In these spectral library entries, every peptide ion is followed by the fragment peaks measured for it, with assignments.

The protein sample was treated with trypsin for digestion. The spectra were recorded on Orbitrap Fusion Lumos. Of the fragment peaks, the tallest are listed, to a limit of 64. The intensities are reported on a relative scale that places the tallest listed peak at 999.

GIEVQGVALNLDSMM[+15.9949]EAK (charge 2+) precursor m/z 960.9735
(171.113,951) (b2)
(175.119,102)
(183.113,185)
(186.088,103)
(201.123,162) (y2-NH3)
(211.107,150)
(218.150,155) (y2)
(228.134,413) (internal-GVA)
(229.117,90)
(240.137,80)
(243.134,80)
(268.129,104)
(277.084,116)
(285.156,376) (internal-VQG)
(299.171,155) (internal-ALN)
(300.155,999) (b3)
(311.172,145)
(313.151,76)
(325.151,77)
(339.165,315) (internal-EVQ-H2O)
(347.192,113) (y3)
(353.219,71)
(354.203,110)
(357.178,82) (internal-EVQ)
(396.188,175)
(399.223,169) (b4)
(408.122,68) (internal-MM[+15.9949]E)
(410.242,124)
(414.198,109) (internal-EVQG)
(430.228,362) (y4-CH4SO)
(438.235,116)
(440.218,66)
(456.247,92) (internal-LNLD)
(467.217,69)
(494.226,172) (y4)
(527.280,127) (b5)
(561.263,106)
(566.292,151) (b6-H2O)
(567.281,66) (b6-NH3)
(584.306,71) (b6)
(625.263,110) (y5)
(648.302,610) (y6-CH4SO)
(704.372,176)
(712.297,331) (y6)
(713.318,87)
(763.330,391) (y7-CH4SO)
(764.321,94)
(827.326,263) (y7)
(876.408,364) (y8-CH4SO)
(940.407,289) (y8)
(973.440,98)
(990.441,489)
(1054.454,243) (y9)
(1103.534,469) (y10-CH4SO)
(1167.521,201) (y10)
(1174.568,925) (y11-CH4SO)
(1238.571,586) (y11)
(1273.639,153) (y12-CH4SO)
(1330.666,534) (y13-CH4SO)
(1394.657,305) (y13)
(1441.695,264)
(1442.675,112)
(1522.717,120) (y14)
(1557.729,105) (b15-NH3)
Posterior probability: 95%

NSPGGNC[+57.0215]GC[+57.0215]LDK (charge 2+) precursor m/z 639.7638
(115.050,29) (internal-GG)
(129.102,74) (y1-H2O)
(133.043,17) (immonium C(cam))
(136.076,57)
(147.112,105) (y1)
(148.429,138)
(148.452,18)
(155.081,46) (internal-PG)
(157.060,50)
(174.087,133) (a2)
(180.086,20)
(202.082,79) (b2)
(212.100,33)
(218.060,25) (internal-C[+57.0215]G)
(226.119,32)
(244.166,50)
(262.139,103) (y2)
(307.144,150)
(324.100,54)
(361.187,32)
(411.222,29)
(428.251,81)
(470.208,105)
(484.213,55)
(494.215,35)
(535.261,38) (y4)
(592.276,70) (y5)
(605.271,37)
(606.189,38)
(622.298,59)
(703.225,36)
(752.306,74) (y6)
(866.350,53) (y7)
(923.368,123) (y8)
(931.333,34)
(980.388,575) (y9)
(1077.439,999) (y10)
Posterior probability: 99%

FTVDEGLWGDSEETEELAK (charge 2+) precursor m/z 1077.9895
(159.089,157) (immonium W)
(169.190,48)
(171.822,47)
(173.128,66)
(175.120,81)
(176.107,163)
(185.713,54)
(213.088,76)
(215.104,83) (internal-VD)
(217.081,87) (internal-SE)
(218.149,128) (y2)
(221.127,199) (a2)
(230.079,60)
(231.112,290) (b2-H2O)
(245.077,164) (internal-DE)
(249.123,244) (b2)
(259.091,97) (internal-EE)
(302.098,399) (internal-DEG)
(303.887,56)
(304.383,80)
(310.211,72)
(316.150,143) (internal-TVD)
(331.234,181) (y3)
(346.124,108) (internal-SEE)
(360.142,180) (internal-EET)
(369.174,64)
(385.134,86)
(387.192,118)
(415.185,132) (internal-DEGL)
(445.208,72) (b4-H2O)
(460.276,252) (y4)
(463.218,145) (b4)
(484.198,99)
(489.182,81) (internal-EETE)
(500.165,77)
(589.315,213) (y5)
(605.809,89)
(631.269,145) (b6-H2O)
(690.361,283) (y6)
(730.262,137)
(877.297,91)
(1035.483,264) (y9)
(1063.380,167)
(1207.526,999) (b11)
(1375.604,139) (y12-H2O)
(1393.595,721) (y12)
(1563.720,142) (y14)
Posterior probability: 99%

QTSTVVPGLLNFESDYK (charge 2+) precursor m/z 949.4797
(155.081,67) (internal-PG)
(171.076,43)
(175.119,46)
(185.092,46)
(186.123,122)
(212.102,91) (b2-H2O)
(213.087,38) (b2-NH3)
(214.118,44)
(228.135,81) (internal-LN)
(230.114,113) (b2)
(254.114,48)
(268.165,131) (internal-PGL)
(270.145,70) (internal-STV-H2O)
(272.124,60)
(288.154,36) (internal-STV)
(299.134,54) (b3-H2O)
(310.176,101) (y2)
(353.254,40)
(365.145,139)
(367.207,37)
(371.193,51)
(381.249,64) (internal-PGLL)
(382.172,79)
(383.157,207)
(400.181,153) (b4-H2O)
(401.169,39) (b4-NH3)
(403.229,57)
(418.194,43) (b4)
(450.270,52)
(454.226,59)
(471.258,45)
(478.265,85)
(481.240,128)
(482.226,124)
(495.293,82) (internal-PGLLN)
(499.250,143) (b5-H2O)
(512.237,135) (y4)
(579.307,60)
(597.337,59)
(598.318,51) (b6-H2O)
(625.335,65)
(641.276,97) (y5)
(642.361,72) (internal-PGLLNF)
(754.362,43)
(771.403,89)
(788.345,160) (y6)
(858.416,37)
(897.527,38)
(902.386,160) (y7)
(956.429,36)
(973.458,297)
(1010.614,39)
(1015.469,82) (y8)
(1108.533,49)
(1140.467,55)
(1185.579,102) (y10)
(1254.575,55)
(1264.609,105) (y11-H2O)
(1265.589,88) (y11-NH3)
(1282.624,999) (y11)
(1363.667,46) (y12-H2O)
(1378.770,52)
(1381.689,174) (y12)
(1396.599,68)
Posterior probability: 99%